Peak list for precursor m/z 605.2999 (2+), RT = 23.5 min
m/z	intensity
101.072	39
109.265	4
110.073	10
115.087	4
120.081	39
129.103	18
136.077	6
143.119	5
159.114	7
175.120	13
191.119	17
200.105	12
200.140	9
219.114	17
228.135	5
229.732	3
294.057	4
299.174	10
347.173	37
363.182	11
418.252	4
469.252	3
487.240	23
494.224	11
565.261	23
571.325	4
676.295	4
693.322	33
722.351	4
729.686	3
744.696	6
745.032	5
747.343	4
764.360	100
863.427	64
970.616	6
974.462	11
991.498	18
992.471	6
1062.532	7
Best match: FAQVAQAMGMR
Certainty: 99%
Lower-ranked matches: n/a
Precursor error: +4.8 ppm
Intensity explained: 76%
From protein: TetR family transcriptional regulator (C3Y92_11050, A0A4P6HNU6)
Position in protein: 172-182
What each peak is: 175.120 is y1, 363.182 is y3, 494.224 is y4, 565.261 is y5, 693.322 is y6, 764.360 is y7, 863.427 is y8, 1062.532 is y10, 219.114 is b2, 347.173 is b3, 676.295 is y6-NH3, 974.462 is y9-NH3, 191.119 is a2, 200.105 is int. AQ, 200.140 is int. QV-CO, 228.135 is int. QV, 299.174 is int. AQV, 101.072 is imm Q, 120.081 is imm F

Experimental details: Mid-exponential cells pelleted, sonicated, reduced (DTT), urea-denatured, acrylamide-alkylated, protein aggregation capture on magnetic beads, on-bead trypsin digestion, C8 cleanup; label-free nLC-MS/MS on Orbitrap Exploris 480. Conditions of this sample: material: cells; genotype: wild type; treatment: electron donor: ethanol; dose: 20 mM; medium: sulfate basal medium with cobalt and vitamin B12; time: mid-exponential phase. The enzyme used for digestion was trypsin. Instrument: Orbitrap Exploris 480 (fragmentation by HCD).